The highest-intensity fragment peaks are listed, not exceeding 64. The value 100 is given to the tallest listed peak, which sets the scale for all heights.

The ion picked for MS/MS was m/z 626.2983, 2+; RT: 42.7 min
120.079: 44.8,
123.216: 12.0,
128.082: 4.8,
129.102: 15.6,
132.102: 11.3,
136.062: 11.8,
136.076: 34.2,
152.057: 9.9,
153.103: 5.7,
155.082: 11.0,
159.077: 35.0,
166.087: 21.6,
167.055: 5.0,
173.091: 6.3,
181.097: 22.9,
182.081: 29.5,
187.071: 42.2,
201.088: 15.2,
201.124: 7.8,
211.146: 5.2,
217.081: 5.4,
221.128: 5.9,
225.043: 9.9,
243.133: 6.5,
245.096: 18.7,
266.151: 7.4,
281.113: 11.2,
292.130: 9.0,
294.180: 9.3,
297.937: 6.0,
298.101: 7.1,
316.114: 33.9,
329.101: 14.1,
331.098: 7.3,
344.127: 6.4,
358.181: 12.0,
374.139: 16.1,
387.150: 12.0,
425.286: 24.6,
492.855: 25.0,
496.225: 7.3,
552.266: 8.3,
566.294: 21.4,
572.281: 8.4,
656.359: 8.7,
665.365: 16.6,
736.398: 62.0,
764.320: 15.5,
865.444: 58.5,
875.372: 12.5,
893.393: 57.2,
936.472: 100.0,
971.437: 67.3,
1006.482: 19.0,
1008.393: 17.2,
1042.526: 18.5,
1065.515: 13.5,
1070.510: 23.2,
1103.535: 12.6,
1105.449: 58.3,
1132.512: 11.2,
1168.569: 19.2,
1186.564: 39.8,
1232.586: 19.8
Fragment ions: 182.081 [y1], 566.294 [y4], 665.365 [y5], 736.398 [y6], 865.444 [y7], 936.472 [y8], 1065.515 [y9], 187.071 [b2], 316.114 [b3], 387.150 [b4], 971.437 [b9], 1070.510 [b10], 298.101 [b3-H2O], 159.077 [a2], 173.091 [internal-AE-CO], 201.088 [internal-AE], 136.076 [immonium Y]
Proposed peptides:
* DAEAEAVREVY (99%)
Formula: C53H82N14O21
Calculated mass: 1250.5779 Da
Precursor mass error: +3.3 ppm
Share of listed intensity explained: 45%
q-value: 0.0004
Observed mass: 1250.582 Da

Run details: The material is from Homo sapiens. Sample conditions: strain: C1R.B*35:01; material: B-lymphoblastoid cells; genotype: transfected with HLA-B*35:01; treatment: uninfected; extract: HLA class I peptides immunopurified with W6/32 antibody; fraction: pool 4. Take into account that no protease digestion was applied to these peptides. Instrument | Q Exactive.